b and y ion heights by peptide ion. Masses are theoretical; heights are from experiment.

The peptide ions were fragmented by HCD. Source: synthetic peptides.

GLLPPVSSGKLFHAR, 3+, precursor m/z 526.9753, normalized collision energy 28
171.113 ... 9 = b2
175.119 ... 3 = y1
284.197 ... 5 = b3
322.187 ... 1 = y5^2+
383.215 ... 1 = y3
501.778 ... 2 = y9^2+
530.283 ... 1 = y4
551.312 ... 2 = y10^2+
599.838 ... 26 = y11^2+
643.367 ... 2 = y5
648.365 ... 100 = y12^2+
704.907 ... 10 = y13^2+
828.484 ... 1 = y7
915.516 ... 1 = y8
1002.548 ... 1 = y9
1198.669 ... 1 = y11

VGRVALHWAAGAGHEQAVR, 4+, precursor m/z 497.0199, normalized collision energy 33
157.097 ... 2 = b2
175.119 ... 24 = y1
242.156 ... 2 = b5^2+
274.187 ... 6 = y2
313.198 ... 2 = b3
345.224 ... 22 = y3
367.227 ... 67 = b7^2+
370.196 ... 27 = y6^2+
398.707 ... 17 = y7^2+
418.211 ... 2 = y12^3+
434.225 ... 14 = y8^2+
460.267 ... 40 = b8^2+
461.918 ... 11 = b14^3+
462.736 ... 46 = y9^2+
463.897 ... 17 = y13^3+
473.283 ... 45 = y4
483.304 ... 11 = b5
495.785 ... 39 = b9^2+
498.254 ... 85 = y10^2+
504.932 ... 13 = b15^3+
525.271 ... 7 = y15^3+
531.304 ... 12 = b10^2+
533.773 ... 100 = y11^2+
547.618 ... 4 = b16^3+
558.294 ... 3 = y16^3+
559.815 ... 16 = b11^2+
571.297 ... 5 = b17^3+
595.333 ... 9 = b12^2+
596.388 ... 82 = b6
602.326 ... 62 = y5
604.320 ... 6 = b18^3+
623.844 ... 41 = b13^2+
626.813 ... 35 = y12^2+
629.335 ... 3 = y18^3+
692.373 ... 3 = b14^2+
695.342 ... 4 = y13^2+
733.447 ... 71 = b7
739.385 ... 9 = y6
796.406 ... 19 = y7
867.443 ... 5 = y8
924.465 ... 12 = y9
995.502 ... 10 = y10
1066.539 ... 5 = y11
1246.680 ... 2 = b13

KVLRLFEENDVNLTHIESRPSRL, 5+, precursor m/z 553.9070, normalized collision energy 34
132.102 ... 10 = y1
228.171 ... 3 = b2
236.648 ... 1 = y4^2+
249.182 ... 1 = b4^2+
288.203 ... 1 = y2
305.724 ... 1 = b5^2+
341.255 ... 1 = b3
358.214 ... 36 = y6^2+
365.540 ... 24 = y9^3+
375.235 ... 2 = y3
379.258 ... 3 = b6^2+
399.223 ... 11 = y10^3+
415.559 ... 2 = b10^3+
422.735 ... 20 = y7^2+
436.918 ... 5 = y11^3+
443.779 ... 4 = b7^2+
472.288 ... 13 = y4
474.932 ... 5 = y12^3+
479.277 ... 33 = y8^2+
497.356 ... 2 = b4
507.955 ... 6 = y13^3+
508.300 ... 14 = b8^2+
524.291 ... 2 = b13^3+
546.297 ... 3 = y14^3+
547.807 ... 80 = y9^2+
557.974 ... 1 = b14^3+
565.322 ... 11 = b9^2+
584.311 ... 3 = y15^3+
598.331 ... 100 = y10^2+
610.440 ... 1 = b5
622.835 ... 52 = b10^2+
627.326 ... 2 = y16^3+
654.873 ... 33 = y11^2+
672.370 ... 8 = b11^2+
711.894 ... 68 = y12^2+
715.421 ... 4 = y6
729.391 ... 7 = b12^2+
757.508 ... 3 = b6
761.428 ... 11 = y13^2+
818.942 ... 4 = y14^2+
844.464 ... 1 = y7
875.963 ... 2 = y15^2+
886.551 ... 2 = b7
1015.594 ... 1 = b8
1244.663 ... 1 = b10

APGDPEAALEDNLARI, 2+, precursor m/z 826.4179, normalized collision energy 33
132.102 ... 1 = y1
169.097 ... 25 = b2
226.119 ... 13 = b3
288.203 ... 6 = y2
341.146 ... 100 = b4
359.240 ... 9 = y3
438.198 ... 2 = b5
472.264 ... 1 = y8^2+
472.324 ... 4 = y4
567.241 ... 14 = b6
586.367 ... 35 = y5
638.278 ... 12 = b7
656.349 ... 29 = y12^2+
701.394 ... 17 = y6
709.315 ... 5 = b8
713.862 ... 1 = y13^2+
742.373 ... 1 = y14^2+
760.871 ... 1 = b15^2+
790.899 ... 22 = y15^2+
822.399 ... 2 = b9
830.437 ... 29 = y7
943.521 ... 30 = y8
951.442 ... 1 = b10
1014.558 ... 33 = y9
1066.469 ... 1 = b11
1085.595 ... 32 = y10
1214.638 ... 13 = y11
1311.690 ... 87 = y12
1426.717 ... 4 = y13
1483.739 ... 15 = y14
1580.792 ... 1 = y15

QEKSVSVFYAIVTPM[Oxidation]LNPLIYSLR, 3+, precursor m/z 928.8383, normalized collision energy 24
175.119 ... 3 = y1
258.108 ... 2 = b2
288.203 ... 2 = y2
375.235 ... 8 = y3
453.240 ... 7 = b8^2+
473.235 ... 3 = b4
534.772 ... 24 = b9^2+
538.298 ... 28 = y4
570.290 ... 94 = b10^2+
572.304 ... 3 = b5
626.832 ... 44 = b11^2+
651.382 ... 7 = y5
659.336 ... 2 = b6
666.871 ... 85 = y11^2+
676.366 ... 18 = b12^2+
717.395 ... 34 = y12^2+
726.890 ... 22 = b13^2+
758.404 ... 11 = b7
766.929 ... 4 = y13^2+
823.471 ... 2 = y14^2+
861.519 ... 26 = y7
905.473 ... 11 = b8
905.476 ... 11 = b16^2+
975.562 ... 17 = y8
1068.536 ... 4 = b9
1088.646 ... 8 = y9
1139.573 ... 20 = b10
1235.682 ... 9 = y10
1252.657 ... 12 = b11
1332.734 ... 100 = y11
1351.726 ... 9 = b12
1433.782 ... 38 = y12
1452.773 ... 14 = b13
1532.850 ... 14 = y13

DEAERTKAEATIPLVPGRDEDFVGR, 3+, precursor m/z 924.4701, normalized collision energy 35
175.119 ... 68 = y1
232.140 ... 7 = y2
245.077 ... 23 = b2
316.114 ... 11 = b3
331.209 ... 7 = y3
478.277 ... 100 = y4
515.744 ... 4 = b9^2+
574.278 ... 27 = y10^2+
593.304 ... 22 = y5
601.258 ... 9 = b5
601.786 ... 7 = b11^2+
623.812 ... 4 = y11^2+
658.328 ... 5 = b12^2+
722.347 ... 22 = y6
728.881 ... 28 = y13^2+
830.400 ... 7 = b7
837.374 ... 9 = y7
871.465 ... 15 = y16^2+
935.987 ... 5 = y17^2+
968.018 ... 5 = b18^2+
971.505 ... 12 = y18^2+
1025.532 ... 11 = b19^2+
1035.553 ... 6 = y19^2+
1147.567 ... 26 = b21^2+
1202.565 ... 6 = b11
1315.649 ... 8 = b12

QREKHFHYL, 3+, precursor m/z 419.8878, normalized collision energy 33
132.102 ... 18 = y1
285.167 ... 9 = b2
295.165 ... 23 = y2
340.185 ... 4 = b5^2+
358.679 ... 7 = y5^2+
413.720 ... 5 = b6^2+
414.210 ... 25 = b3
432.224 ... 12 = y3
482.249 ... 100 = b7^2+
542.305 ... 20 = b4
563.781 ... 12 = b8^2+
579.293 ... 6 = y4
679.363 ... 14 = b5
716.352 ... 3 = y5
826.432 ... 16 = b6
963.491 ... 1 = b7

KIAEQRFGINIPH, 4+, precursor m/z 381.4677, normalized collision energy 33
127.068 ... 1 = y2^2+
156.077 ... 100 = y1
183.610 ... 1 = y3^2+
240.632 ... 1 = y4^2+
242.186 ... 5 = b2
242.813 ... 1 = b6^3+
253.130 ... 64 = y2
313.223 ... 3 = b3
361.202 ... 1 = y9^3+
363.716 ... 8 = b6^2+
366.214 ... 4 = y3
399.219 ... 1 = y7^2+
424.247 ... 1 = b11^3+
437.251 ... 2 = b7^2+
465.761 ... 21 = b8^2+
480.257 ... 5 = y4
522.303 ... 2 = b9^2+
579.325 ... 3 = b10^2+
930.516 ... 1 = b8

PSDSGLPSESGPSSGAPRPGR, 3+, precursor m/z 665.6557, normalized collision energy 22
185.092 ... 4 = b2
300.119 ... 6 = b3
387.151 ... 4 = b4
444.173 ... 3 = b5
491.265 ... 1 = y10^2+
519.776 ... 1 = y11^2+
557.257 ... 24 = b6
563.292 ... 4 = y12^2+
627.813 ... 1 = y13^2+
654.309 ... 1 = b7
671.329 ... 2 = y14^2+
719.855 ... 100 = y15^2+
776.397 ... 4 = y16^2+
804.908 ... 8 = y17^2+
848.424 ... 7 = y18^2+
870.384 ... 1 = b9
905.938 ... 11 = y19^2+
949.454 ... 11 = y20^2+

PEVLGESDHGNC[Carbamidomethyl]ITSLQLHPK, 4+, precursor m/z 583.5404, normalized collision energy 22
147.113 ... 12 = y1
227.103 ... 44 = b2
244.166 ... 53 = y2
326.171 ... 22 = b3
368.229 ... 16 = y6^2+
381.224 ... 18 = y3
411.745 ... 28 = y7^2+
439.255 ... 15 = b4
462.269 ... 29 = y8^2+
494.309 ... 37 = y4
502.261 ... 15 = y13^3+
569.614 ... 19 = y15^3+
622.367 ... 64 = y5
631.635 ... 28 = y17^3+
648.270 ... 100 = b12^2+
669.330 ... 39 = y18^3+
684.359 ... 8 = y12^2+
696.665 ... 61 = b19^3+
702.353 ... 88 = y19^3+
704.812 ... 28 = b13^2+
735.451 ... 15 = y6
745.367 ... 39 = y20^3+
755.336 ... 14 = b14^2+
798.852 ... 22 = b15^2+
822.483 ... 47 = y7
923.531 ... 49 = y8

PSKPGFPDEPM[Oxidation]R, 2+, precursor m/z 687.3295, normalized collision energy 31
175.119 ... 11 = y1
185.092 ... 18 = b2
313.187 ... 45 = b3
410.240 ... 2 = b4
419.207 ... 11 = y3
454.203 ... 1 = y7^2+
531.240 ... 18 = y9^2+
548.250 ... 18 = y4
595.287 ... 23 = y10^2+
614.330 ... 12 = b6
638.803 ... 7 = y11^2+
663.277 ... 2 = y5
711.382 ... 1 = b7
760.329 ... 34 = y6
826.409 ... 5 = b8
907.398 ... 4 = y7
955.452 ... 4 = b9
964.419 ... 10 = y8
1061.472 ... 100 = y9
1189.567 ... 1 = y10